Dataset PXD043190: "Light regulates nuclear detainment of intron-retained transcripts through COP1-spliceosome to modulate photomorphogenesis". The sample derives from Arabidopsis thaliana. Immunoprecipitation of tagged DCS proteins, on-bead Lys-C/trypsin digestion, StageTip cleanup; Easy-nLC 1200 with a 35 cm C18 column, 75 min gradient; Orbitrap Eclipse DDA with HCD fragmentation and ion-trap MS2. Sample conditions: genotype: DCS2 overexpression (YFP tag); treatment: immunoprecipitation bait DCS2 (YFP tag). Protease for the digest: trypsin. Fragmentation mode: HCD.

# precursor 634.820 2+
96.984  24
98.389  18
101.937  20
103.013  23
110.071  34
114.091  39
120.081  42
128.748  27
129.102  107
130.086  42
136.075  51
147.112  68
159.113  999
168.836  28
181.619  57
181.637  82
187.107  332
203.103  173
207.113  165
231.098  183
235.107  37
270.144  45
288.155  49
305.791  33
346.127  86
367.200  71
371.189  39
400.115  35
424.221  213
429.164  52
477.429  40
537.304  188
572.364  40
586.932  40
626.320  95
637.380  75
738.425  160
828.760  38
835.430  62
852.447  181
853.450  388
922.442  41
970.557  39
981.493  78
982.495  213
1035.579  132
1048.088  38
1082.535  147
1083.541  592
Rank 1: SVTEDTVLGGYK 0.99
Elemental formula: C55H89N13O21
Share of listed intensity explained: 55%
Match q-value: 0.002
Measured neutral mass: 1267.625 Da
Specificity: one end was not made by the enzyme
Ion assignments: 147.112 -> y1, 367.200 -> y3, 424.221 -> y4, 537.304 -> y5, 852.447 -> y8, 981.493 -> y9, 1082.535 -> y10, 187.107 -> b2, 288.155 -> b3, 129.102 -> y1-H2O, 130.086 -> y1-NH3, 835.430 -> y8-NH3, 270.144 -> b3-H2O, 159.113 -> a2, 626.320 -> precursor-NH3^2, 203.103 -> int TE-CO, 231.098 -> int TE, 346.127 -> int TED, 136.075 -> Y immonium